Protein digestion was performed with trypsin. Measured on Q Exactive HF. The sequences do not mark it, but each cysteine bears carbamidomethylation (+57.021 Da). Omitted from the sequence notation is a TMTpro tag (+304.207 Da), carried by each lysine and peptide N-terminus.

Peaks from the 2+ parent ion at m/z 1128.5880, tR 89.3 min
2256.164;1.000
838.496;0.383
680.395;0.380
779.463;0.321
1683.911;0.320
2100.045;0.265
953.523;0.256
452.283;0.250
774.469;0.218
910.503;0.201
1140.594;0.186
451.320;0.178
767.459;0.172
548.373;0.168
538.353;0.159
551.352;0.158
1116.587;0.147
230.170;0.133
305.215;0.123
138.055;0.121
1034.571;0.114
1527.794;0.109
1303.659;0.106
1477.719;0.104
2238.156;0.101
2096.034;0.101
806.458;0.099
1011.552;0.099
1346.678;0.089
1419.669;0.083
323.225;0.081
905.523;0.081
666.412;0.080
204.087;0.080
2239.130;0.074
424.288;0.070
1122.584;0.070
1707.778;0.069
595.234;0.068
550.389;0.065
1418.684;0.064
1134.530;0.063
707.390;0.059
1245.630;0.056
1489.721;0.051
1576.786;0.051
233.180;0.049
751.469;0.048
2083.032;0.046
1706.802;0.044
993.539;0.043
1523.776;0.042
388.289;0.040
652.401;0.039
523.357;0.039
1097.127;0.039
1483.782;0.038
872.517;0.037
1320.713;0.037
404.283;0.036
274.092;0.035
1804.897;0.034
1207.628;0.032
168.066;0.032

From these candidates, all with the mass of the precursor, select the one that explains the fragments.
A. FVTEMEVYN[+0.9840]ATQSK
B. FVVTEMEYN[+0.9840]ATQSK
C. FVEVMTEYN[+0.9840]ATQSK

Final answer: C, FVEVMTEYN[+0.9840]ATQSK. The number of matched b and y ions is 15 for A, 17 for B and 22 for C.

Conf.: 0.99
Annotated peaks:
* 305.215 = tag ion
* 424.288 = a1
* 451.320 = y1
* 452.283 = b1
* 523.357 = a2
* 538.353 = y2
* 551.352 = b2
* 652.401 = a3
* 666.412 = y3
* 680.395 = b3
* 751.469 = a4
* 767.459 = y4
* 779.463 = b4
* 838.496 = y5
* 910.503 = b5
* 953.523 = y6
* 993.539 = b6-18
* 1011.552 = b6
* 1116.587 = y7
* 1122.584 = b7-18
* 1140.594 = b7
* 1245.630 = y8
* 1303.659 = b8
* 1346.678 = y9
* 1418.684 = b9
* 1477.719 = y10
* 1489.721 = b10
* 1576.786 = y11
* 1804.897 = y13
* 2256.164 = parent